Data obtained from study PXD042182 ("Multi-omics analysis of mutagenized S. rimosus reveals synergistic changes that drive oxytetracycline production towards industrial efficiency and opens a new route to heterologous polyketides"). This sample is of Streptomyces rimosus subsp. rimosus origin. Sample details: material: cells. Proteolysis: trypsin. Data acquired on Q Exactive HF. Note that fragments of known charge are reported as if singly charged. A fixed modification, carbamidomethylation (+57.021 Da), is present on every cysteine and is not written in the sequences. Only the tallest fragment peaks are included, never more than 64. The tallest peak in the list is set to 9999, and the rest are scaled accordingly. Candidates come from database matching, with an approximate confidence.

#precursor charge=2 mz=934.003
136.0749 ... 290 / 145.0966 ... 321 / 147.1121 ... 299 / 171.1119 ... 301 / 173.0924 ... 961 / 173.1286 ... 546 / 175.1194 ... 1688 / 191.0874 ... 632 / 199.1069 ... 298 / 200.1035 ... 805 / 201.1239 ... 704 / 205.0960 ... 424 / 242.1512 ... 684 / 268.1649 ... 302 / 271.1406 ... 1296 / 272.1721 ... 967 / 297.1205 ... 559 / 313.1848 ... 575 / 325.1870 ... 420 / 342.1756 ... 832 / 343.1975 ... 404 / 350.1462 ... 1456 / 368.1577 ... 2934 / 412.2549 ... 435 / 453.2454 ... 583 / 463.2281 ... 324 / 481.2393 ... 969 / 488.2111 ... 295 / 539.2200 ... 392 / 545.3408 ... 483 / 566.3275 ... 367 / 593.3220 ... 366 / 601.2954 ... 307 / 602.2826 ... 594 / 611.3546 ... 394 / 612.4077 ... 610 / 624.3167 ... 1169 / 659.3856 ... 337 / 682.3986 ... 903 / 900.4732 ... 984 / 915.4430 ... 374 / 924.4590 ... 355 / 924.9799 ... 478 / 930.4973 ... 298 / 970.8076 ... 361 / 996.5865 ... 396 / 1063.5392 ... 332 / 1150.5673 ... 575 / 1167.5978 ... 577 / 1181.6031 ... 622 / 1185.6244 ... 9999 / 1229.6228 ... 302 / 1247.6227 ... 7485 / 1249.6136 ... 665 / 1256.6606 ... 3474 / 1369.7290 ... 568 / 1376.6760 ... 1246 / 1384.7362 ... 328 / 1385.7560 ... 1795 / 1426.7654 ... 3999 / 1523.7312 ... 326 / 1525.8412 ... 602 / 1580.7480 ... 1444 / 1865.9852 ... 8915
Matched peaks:
175.1194  y1
200.1035  b2
242.1512  internal-AAV
271.1406  b3
342.1756  b4
343.1975  internal-AVTA
481.2393  b6-17
593.3220  y13^2+
611.3546  b7
659.3856  y7
682.3986  b8
930.4973  y10
1167.5978  y13-18
1185.6244  y13
1256.6606  y14
1369.7290  y15
1426.7654  y16
1525.8412  y17
Peptide call: AQAAVGLAPSAAAEAVTAAAR
Probability: 99%
Other contenders: none
Mods: none; Formula: C79H135N25O27; Bonds covered: 10 of 20; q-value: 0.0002